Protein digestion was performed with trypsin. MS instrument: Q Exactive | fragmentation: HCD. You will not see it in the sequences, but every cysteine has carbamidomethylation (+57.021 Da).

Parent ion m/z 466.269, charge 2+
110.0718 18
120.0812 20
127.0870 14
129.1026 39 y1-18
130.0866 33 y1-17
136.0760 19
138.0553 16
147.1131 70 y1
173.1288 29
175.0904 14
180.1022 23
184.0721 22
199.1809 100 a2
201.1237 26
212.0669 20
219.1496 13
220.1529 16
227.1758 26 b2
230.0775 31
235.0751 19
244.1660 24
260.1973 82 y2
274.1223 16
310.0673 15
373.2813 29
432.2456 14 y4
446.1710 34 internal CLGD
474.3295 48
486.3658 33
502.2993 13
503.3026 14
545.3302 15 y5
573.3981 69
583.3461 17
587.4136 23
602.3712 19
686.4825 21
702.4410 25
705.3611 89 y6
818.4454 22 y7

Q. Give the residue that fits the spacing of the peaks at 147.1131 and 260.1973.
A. The spacing of 113.0842 matches leucine or isoleucine (L/I), whose residue mass is 113.0841.

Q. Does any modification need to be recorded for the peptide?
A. None.

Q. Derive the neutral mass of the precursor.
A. The m/z less the proton mass (1.00728), all multiplied by 2, is 930.523 Da.

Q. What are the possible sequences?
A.
  IICLGDIK, 0.99

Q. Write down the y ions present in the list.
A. y1, y2, y4, y5, y6 and y7.

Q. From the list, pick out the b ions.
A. b2.